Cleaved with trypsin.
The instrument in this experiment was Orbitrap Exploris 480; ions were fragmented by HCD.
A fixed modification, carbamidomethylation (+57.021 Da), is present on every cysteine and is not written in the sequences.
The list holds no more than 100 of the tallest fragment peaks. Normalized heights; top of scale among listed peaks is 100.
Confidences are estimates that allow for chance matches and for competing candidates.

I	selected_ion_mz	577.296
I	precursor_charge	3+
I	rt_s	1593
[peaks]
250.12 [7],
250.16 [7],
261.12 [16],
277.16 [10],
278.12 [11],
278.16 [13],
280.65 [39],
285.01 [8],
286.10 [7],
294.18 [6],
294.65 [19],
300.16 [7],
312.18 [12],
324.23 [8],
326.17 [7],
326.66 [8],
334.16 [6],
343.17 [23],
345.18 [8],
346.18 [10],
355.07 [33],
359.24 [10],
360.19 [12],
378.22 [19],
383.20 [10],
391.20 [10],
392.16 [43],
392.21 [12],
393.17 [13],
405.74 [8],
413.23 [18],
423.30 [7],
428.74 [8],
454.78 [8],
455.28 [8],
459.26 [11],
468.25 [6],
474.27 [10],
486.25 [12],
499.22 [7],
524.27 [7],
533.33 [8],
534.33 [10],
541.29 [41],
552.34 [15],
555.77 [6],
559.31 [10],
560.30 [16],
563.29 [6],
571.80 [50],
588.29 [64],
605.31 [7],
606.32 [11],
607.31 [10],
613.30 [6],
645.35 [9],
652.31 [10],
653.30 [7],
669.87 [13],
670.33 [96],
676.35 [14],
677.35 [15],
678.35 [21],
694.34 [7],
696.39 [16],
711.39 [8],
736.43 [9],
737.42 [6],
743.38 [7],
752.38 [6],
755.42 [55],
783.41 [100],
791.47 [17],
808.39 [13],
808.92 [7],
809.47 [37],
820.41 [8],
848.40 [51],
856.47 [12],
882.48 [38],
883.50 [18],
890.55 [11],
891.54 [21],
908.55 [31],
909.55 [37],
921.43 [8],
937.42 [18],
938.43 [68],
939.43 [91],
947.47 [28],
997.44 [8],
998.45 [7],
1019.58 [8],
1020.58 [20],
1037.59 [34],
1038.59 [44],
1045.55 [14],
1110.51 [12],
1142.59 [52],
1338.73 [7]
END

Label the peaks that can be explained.
m/z 312.18: y2
m/z 413.23: y3
m/z 541.29: y4
m/z 670.33: y5
m/z 783.41: y6
m/z 392.21: y6++
m/z 882.48: y7
m/z 1045.55: y8
m/z 1142.59: y9
m/z 571.80: y9++
m/z 1338.73: y11
m/z 669.87: y11++
m/z 743.38: y12++
m/z 588.29: b5
m/z 848.40: b7
m/z 947.47: b8
m/z 653.30: y5-NH3
m/z 326.66: y5-H2O++
m/z 563.29: y9-NH3++
m/z 808.39: y13-NH3++
m/z 294.18: internal PVP
m/z 360.19: internal VPY
m/z 459.26: internal VPYV

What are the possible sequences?
* PFM[Oxidation]PVPYVIEQTHR (prob. 99%)

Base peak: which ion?
That peak, m/z 783.41, is y6: the last 6 residues (IEQTHR), charge 1+.

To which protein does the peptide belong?
ATP-dependent Clp protease proteolytic subunit 1 (clpP1, Q1DAT0), residues 2 to 15.

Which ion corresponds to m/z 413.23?
That's y3 at m/z 413.23, in other words the last 3 residues (THR), charge 1+.

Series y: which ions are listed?
y2, y3, y4, y5, y6, y7, y8, y9, y11 and y12.